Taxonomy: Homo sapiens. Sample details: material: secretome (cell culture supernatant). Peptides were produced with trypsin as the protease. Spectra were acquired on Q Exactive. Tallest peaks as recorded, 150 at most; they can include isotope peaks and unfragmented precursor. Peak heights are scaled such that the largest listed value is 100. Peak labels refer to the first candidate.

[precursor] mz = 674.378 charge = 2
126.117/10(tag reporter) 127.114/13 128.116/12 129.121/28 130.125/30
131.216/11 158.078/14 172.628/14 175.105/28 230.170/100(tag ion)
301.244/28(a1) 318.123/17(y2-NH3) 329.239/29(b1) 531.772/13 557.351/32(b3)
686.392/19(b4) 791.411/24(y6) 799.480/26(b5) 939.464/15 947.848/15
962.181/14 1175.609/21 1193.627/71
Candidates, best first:
  (+229.16)-VLDELTLC(+57.02)R (fairly confident, 85%)
  (+229.16)-VLDEITLC(+57.02)R (doubtful, 15%)
Modified residues: a TMT 6/10/11-plex tag on the N-terminus and carbamidomethylation on C8
Monoisotopic mass: 1346.7431 Da
Order taken from the database: L2-D3, T6-R9